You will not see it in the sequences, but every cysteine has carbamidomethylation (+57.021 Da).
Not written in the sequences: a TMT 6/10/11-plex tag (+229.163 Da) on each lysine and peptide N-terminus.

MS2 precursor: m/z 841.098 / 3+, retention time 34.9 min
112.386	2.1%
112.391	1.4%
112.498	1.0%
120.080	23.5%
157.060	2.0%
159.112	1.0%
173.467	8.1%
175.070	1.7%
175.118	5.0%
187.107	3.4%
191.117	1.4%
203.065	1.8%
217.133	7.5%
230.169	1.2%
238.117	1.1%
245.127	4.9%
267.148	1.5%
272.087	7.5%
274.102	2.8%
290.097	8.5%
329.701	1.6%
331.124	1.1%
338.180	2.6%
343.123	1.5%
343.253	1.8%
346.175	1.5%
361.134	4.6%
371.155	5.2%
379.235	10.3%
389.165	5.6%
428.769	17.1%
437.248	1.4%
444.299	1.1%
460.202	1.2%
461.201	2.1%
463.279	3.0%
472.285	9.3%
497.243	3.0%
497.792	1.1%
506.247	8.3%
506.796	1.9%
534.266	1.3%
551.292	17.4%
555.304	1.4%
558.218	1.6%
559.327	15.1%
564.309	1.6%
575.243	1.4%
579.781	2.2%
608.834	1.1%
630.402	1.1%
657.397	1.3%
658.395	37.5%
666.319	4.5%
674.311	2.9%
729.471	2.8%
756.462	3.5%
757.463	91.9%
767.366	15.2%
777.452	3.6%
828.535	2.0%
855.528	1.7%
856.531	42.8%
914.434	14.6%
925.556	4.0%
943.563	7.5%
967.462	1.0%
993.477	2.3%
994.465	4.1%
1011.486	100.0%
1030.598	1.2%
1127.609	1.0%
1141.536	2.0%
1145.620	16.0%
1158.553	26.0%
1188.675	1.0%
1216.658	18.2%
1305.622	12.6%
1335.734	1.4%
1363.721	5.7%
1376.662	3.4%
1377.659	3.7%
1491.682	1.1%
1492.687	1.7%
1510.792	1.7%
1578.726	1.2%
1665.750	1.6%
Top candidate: LTDVVVSSDAFFPFTDNVYR (confidence 99%)
Modified residues: only the fixed ones
Chemical formula: C114[13C]4H174N25[15N]O35
Monoisotopic mass: 2520.2739 Da
Intensity explained: 87%
Bond coverage: 19 of 19
Protein's organism: Chaetomium thermophilum
Measured neutral mass: 2520.272 Da
Order taken from the database: none
Ions assigned: 120.08 (immonium F), 157.06 (internal SS-H2O), 159.11 (internal VS-CO), 175.07 (internal SS), 175.12 (y1), 187.11 (internal VS), 203.07 (internal SD), 217.13 (internal FP-CO), 230.17 (tag ion), 245.13 (internal FP), 272.09 (internal SSD-H2O), 274.10 (internal SDA), 290.10 (internal SSD), 331.12 (internal TDN), 338.18 (y2), 343.25 (b1), 346.18 (internal PFT), 361.13 (internal SSDA), 389.17 (internal VSSD), 437.25 (y3), 444.30 (b2), 461.20 (internal PFTD), 497.24 (y8-H2O(2+)), 506.25 (y8(2+)), 534.27 (y4-NH3), 551.29 (y4), 559.33 (b3), 575.24 (internal PFTDN), 579.78 (y9(2+)), 630.40 (a4), 658.40 (b4), 666.32 (y5), 674.31 (internal PFTDNV), 729.47 (a5), 757.46 (b5), 767.37 (y6), 828.54 (a6), 856.53 (b6), 914.43 (y7), 925.56 (b7-H2O), 943.56 (b7), 993.48 (y8-H2O), 994.47 (y8-NH3), 1011.49 (y8), 1030.60 (b8), 1127.61 (b9-H2O), 1141.54 (y9-NH3), 1145.62 (b9), 1158.55 (y9), 1216.66 (b10), 1305.62 (y10), 1335.73 (a11), 1363.72 (b11), 1376.66 (y11), 1377.66 (y11 M+1), 1491.68 (y12), 1492.69 (y12 M+1), 1510.79 (b12), 1578.73 (y13), 1665.75 (y14)

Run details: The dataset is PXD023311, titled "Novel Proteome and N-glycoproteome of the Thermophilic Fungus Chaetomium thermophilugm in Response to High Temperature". The biological source of the sample is Thermochaetoides thermophila. Conditions of this sample: strain: CGMCC 3.17990; material: mycelium; medium: CCM medium; time: 3 days growth; temperature: 30, 50 and 55 °C mixed in one TMT set; fraction: 9. For digestion, trypsin was used. Note that the data were acquired on Q Exactive Plus with HCD fragmentation.